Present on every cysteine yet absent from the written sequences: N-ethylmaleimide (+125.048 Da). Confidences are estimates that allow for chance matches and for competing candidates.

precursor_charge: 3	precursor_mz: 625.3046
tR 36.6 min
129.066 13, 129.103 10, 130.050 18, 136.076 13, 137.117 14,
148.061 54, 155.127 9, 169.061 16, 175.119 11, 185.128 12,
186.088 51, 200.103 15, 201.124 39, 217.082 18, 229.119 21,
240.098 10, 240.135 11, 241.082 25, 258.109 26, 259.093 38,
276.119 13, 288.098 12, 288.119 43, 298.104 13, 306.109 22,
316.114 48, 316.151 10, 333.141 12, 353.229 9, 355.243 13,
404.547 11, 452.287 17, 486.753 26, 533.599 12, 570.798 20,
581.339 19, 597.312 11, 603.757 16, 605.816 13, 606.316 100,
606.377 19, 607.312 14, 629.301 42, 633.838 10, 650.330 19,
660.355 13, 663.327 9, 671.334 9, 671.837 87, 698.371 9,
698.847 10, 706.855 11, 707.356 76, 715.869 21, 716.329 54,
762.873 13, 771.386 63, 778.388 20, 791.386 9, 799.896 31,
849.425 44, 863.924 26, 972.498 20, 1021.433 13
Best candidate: K(+8.01)R(+10.01)GGNEPTNPAAMAQGQE [0.99]
Modified residues: a heavy SILAC label on K1 and a heavy SILAC label on R2; Elemental formula: C62[13C]12H122N20[15N]6O28S; Precursor mass error: +2.8 ppm; Share of listed intensity explained: 53%; Cleavages seen: 9 of 17; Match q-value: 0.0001; Order not fixed by the main ion series: K1-E6, P7-N9, P10-A11
Peaks accounted for: {"148.061": "y1 +E", "276.119": "y2 +Q", "333.141": "y3 +G", "660.355": "b6", "972.498": "b9 +PTN", "486.753": "b9(2+)", "570.798": "b11(2+) +PA", "606.316": "b12(2+) +A", "671.837": "b13(2+) +M", "707.356": "b14(2+) +A", "771.386": "b15(2+) +Q", "799.896": "b16(2+) +G", "863.924": "b17(2+) +Q", "130.050": "y1-18", "258.109": "y2-18", "259.093": "y2-17", "316.114": "y3-17", "597.312": "b12-18(2+)", "663.327": "b13-17(2+)", "698.847": "b14-17(2+)", "762.873": "b15-17(2+)", "791.386": "b16-17(2+)", "186.088": "int. QG", "200.103": "int. AQ", "240.135": "int. PAA"}

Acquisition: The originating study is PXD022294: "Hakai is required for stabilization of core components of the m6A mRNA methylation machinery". Sample origin: Drosophila melanogaster. Experimental condition: strain: S2R+; material: cells; silac mix: Hakai knockdown (heavy) vs lacZ control knockdown (light), forward. The peptides come from proteins digested with trypsin. Mass spectrometer Q Exactive Plus, fragmentation HCD.